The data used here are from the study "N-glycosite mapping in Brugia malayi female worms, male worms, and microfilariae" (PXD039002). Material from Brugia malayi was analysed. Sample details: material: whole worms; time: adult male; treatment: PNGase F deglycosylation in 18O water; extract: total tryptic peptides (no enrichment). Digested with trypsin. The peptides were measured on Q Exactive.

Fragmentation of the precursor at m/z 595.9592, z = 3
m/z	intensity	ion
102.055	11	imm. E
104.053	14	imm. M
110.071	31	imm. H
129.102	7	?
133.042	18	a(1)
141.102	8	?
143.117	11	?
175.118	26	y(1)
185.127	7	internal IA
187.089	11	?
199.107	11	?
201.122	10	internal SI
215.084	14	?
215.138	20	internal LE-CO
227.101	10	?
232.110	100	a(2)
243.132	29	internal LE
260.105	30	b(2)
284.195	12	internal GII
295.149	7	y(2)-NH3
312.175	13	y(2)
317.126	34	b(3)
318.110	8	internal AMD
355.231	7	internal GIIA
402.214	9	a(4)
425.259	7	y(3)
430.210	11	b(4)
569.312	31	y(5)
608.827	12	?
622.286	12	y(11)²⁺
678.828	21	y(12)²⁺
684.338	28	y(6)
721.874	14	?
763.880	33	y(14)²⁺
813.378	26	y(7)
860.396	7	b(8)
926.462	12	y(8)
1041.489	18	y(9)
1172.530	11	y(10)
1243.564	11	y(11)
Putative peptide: C[Carbamidomethyl]VGIIAMDLEDGSIHR (prob. 99%)
Molecular formula: C74H124N22O25S2
Bond coverage: 13 of 15
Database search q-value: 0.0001
Precursor neutral mass: 1784.856 Da
Order taken from the database: C1-V2, G12-S13